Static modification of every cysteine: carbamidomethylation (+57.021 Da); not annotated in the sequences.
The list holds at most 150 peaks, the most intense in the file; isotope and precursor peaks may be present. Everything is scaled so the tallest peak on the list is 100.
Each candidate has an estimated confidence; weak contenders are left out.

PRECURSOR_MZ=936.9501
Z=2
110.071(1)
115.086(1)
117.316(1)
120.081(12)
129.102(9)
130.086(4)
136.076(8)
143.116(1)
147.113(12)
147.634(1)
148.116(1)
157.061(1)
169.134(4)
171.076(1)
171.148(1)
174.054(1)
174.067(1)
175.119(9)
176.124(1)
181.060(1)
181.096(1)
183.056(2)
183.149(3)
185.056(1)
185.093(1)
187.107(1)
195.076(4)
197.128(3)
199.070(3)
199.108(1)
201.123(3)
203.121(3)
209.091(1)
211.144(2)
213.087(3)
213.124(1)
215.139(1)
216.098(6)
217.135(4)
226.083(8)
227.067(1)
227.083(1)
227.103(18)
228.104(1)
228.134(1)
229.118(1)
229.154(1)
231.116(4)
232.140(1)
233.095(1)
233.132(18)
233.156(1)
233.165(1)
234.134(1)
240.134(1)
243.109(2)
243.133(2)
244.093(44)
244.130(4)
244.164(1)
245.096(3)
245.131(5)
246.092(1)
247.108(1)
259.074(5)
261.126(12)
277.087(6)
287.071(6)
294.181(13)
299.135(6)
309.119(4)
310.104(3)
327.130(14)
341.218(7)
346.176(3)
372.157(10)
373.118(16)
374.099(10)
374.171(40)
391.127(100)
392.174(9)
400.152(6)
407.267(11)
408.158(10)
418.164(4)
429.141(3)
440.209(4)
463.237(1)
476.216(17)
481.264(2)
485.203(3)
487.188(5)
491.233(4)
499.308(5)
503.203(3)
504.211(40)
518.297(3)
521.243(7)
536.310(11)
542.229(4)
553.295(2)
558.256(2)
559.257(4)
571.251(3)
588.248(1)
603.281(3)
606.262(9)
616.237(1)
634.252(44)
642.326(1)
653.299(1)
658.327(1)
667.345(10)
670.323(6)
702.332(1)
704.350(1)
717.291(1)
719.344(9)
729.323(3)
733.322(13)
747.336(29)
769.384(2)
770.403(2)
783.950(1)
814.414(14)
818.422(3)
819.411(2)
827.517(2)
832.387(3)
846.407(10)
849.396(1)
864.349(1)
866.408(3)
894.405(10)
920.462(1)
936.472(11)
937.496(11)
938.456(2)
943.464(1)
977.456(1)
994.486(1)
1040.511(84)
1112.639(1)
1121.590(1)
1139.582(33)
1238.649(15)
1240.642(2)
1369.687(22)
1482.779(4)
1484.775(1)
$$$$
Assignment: NEM[Oxidation]IMVVPEFMELFK
Estimated probability: 99%
Modified residues: oxidation on M3; Molecular formula: C85H133N17O24S3; Calculated mass: 1871.8872 Da; Matched intensity: 73%; Cleavages seen: 13 of 14; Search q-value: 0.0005; Neutral mass: 1871.886 Da
Fragment matches: immonium F 120.08 | y1-H2O 129.10 | y1-NH3 130.09 | y1 147.11 | y1 iso1 148.12 | internal-VP-CO 169.13 | internal-VP 197.13 | internal-PE-CO 199.11 | internal-MV-CO 203.12 | internal-PE-H2O 209.09 | internal-EL-CO 215.14 | a2 216.10 | internal-IM-CO 217.14 | b2-H2O 226.08 | b2-NH3 227.07 | b2-H2O iso1 227.08 | internal-PE 227.10 | internal-PE iso1 228.10 | internal-MV 231.12 | internal-M[Oxidation]I-CO 233.13 | internal-M[Oxidation]I-CO iso1 234.13 | internal-EL 243.13 | b2 244.09 | b2 iso1 245.10 | internal-IM 245.13 | internal-EM[Oxidation]-H2O 259.07 | internal-M[Oxidation]I 261.13 | internal-EM[Oxidation] 277.09 | y2 294.18 | b3-CH4SO 327.13 | b3-H2O 373.12 | b3-NH3 374.10 | internal-PEF 374.17 | b3 391.13 | y3 407.27 | internal-EFM 408.16 | a4 476.22 | b4-NH3 487.19 | internal-M[Oxidation]IMV 491.23 | b4 504.21 | y4-H2O 518.30 | internal-FMEL 521.24 | y4 536.31 | b5-CH4SO 571.25 | internal-PEFME 634.25 | y5 667.35 | b6-CH4SO 670.32 | b6-NH3 717.29 | internal-PEFMEL 747.34 | y6 814.41 | y7 943.46 | y8 1040.51 | y9 1139.58 | y10 1238.65 | y11 1369.69 | y12 1482.78

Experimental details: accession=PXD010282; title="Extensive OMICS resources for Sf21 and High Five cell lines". Organisms in this study: Spodoptera frugiperda and Trichoplusia ni. Sample details: strain: Sf21; material: cells; extract: tryptic peptides, high pH reversed-phase prefractionated; method: MaxQuant Andromeda peak list, HCD FTMS. The enzyme used for digestion was trypsin. The peak lists were processed by MaxQuant, which moves fragments of known charge to their 1+ m/z.